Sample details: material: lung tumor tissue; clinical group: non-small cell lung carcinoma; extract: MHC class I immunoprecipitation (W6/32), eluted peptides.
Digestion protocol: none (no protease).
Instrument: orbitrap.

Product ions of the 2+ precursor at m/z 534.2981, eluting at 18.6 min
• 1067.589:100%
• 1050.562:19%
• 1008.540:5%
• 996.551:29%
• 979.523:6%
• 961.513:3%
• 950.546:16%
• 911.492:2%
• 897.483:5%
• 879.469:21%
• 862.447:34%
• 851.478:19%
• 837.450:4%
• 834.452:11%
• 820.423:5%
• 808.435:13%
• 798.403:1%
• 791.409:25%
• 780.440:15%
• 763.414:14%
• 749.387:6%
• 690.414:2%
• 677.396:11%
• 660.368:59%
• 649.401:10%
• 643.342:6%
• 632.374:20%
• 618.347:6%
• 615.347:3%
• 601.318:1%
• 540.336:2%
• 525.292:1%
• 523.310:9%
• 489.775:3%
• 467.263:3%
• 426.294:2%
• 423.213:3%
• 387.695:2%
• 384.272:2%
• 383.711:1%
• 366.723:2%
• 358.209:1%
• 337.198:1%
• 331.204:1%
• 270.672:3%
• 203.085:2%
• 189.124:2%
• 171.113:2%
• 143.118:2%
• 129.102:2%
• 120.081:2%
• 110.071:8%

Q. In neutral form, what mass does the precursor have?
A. The expression (m/z − 1.00728) × 2 evaluates to 1066.582 Da.

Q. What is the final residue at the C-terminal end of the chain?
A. Residue: alanine (A).

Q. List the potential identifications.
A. RLRNHMAVA, 99%

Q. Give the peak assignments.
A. y2 at 189.12 | y7 at 798.40 | y8 at 911.49 | b3 at 426.29 | b4 at 540.34 | b4++ at 270.67 | b5 at 677.40 | b6 at 808.44 | b7 at 879.47 | b8++ at 489.78 | y2-H2O at 171.11 | b4-NH3 at 523.31 | b5-NH3 at 660.37 | b6-NH3 at 791.41 | b7-NH3 at 862.45 | b8-NH3 at 961.51 | a5 at 649.40 | a6 at 780.44 | a7 at 851.48 | parent-H2O++ at 525.29 | parent at 1067.59 | imm. H at 110.07